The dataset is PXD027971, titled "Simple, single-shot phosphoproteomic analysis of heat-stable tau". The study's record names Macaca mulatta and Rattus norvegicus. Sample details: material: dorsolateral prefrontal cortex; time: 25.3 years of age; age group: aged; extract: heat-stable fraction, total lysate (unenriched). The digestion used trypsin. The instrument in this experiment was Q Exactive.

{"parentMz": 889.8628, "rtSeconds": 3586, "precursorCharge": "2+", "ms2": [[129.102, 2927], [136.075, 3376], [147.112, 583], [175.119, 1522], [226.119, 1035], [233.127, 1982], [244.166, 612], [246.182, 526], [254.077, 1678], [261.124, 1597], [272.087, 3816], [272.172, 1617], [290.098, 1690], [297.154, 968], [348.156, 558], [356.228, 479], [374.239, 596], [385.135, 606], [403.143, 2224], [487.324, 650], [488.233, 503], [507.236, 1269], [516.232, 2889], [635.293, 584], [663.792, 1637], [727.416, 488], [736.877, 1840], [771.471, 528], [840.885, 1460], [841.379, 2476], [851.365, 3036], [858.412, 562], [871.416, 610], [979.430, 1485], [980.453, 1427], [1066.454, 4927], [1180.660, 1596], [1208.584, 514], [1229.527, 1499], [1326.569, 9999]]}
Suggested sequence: DSSYPYSQSEQSMNR
P(correct): 90%
Modified residues: none
Monoisotopic mass: 1777.7213 Da
Error: -5.8 ppm
Explained intensity: 57%
Backbone bonds with an ion: 9 of 14
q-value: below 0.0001
Observed mass: 1777.711 Da
Peaks accounted for: 1326.569 is y(11) | 1066.454 is y(9) | 272.087 is b(3)-H2O | 136.075 is Y immonium | 851.365 is y(7) | 233.127 is int YP-CO | 290.098 is b(3) | 663.792 is y(11)(2+) | 261.124 is int YP | 175.119 is y(1) | 1229.527 is y(10) | 979.430 is y(8) | 507.236 is y(4) | 635.293 is y(5) | 348.156 is int SYP